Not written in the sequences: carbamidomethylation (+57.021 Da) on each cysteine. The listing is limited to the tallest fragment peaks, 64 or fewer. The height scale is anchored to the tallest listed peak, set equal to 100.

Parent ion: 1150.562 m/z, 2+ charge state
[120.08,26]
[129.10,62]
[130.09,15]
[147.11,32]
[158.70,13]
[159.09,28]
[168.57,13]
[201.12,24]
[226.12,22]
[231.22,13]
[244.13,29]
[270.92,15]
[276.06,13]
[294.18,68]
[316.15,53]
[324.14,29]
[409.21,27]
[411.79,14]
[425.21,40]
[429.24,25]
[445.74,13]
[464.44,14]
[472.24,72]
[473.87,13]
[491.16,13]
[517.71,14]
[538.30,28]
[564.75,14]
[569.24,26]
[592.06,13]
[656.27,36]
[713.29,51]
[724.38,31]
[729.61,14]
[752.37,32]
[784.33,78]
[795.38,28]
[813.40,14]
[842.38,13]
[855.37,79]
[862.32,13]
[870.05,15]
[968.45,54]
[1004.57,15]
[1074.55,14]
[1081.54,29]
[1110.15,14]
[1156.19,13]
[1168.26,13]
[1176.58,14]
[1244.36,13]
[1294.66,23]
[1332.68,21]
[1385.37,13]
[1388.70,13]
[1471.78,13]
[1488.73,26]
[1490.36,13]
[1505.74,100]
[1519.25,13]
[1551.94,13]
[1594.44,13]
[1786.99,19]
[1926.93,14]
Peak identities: 147.11 -> y1; 294.18 -> y2; 409.21 -> y3; 569.24 -> y4; 656.27 -> y5; 713.29 -> y6; 784.33 -> y7; 855.37 -> y8; 968.45 -> y9; 1081.54 -> y10; 1294.66 -> y12; 1505.74 -> y14; 244.13 -> b2; 472.24 -> b4; 795.38 -> b6; 1332.68 -> b11; 130.09 -> y1-NH3; 1488.73 -> y14-NH3; 226.12 -> b2-H2O; 129.10 -> a1; 201.12 -> internal-SL; 276.06 -> internal-CD; 316.15 -> internal-SLD; 324.14 -> internal-WH; 425.21 -> internal-PNNV; 538.30 -> internal-PNNVL; 120.08 -> F immonium; 159.09 -> W immonium
Putative IDs:
1. [Carbamyl]-LSLDWHPNNVLLAAGSCDFK (confidence 99%)
Mods: carbamylation on the N-terminus | Calculated mass: 2299.1056 Da | Backbone bonds with an ion: 14 of 19 | Stretches of unproven order: L1-S2, L3-D4, W5-H6, P7-N8, N9-V10

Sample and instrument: Sampled organism(s): Homo sapiens. Fragmentation was carried out by HCD.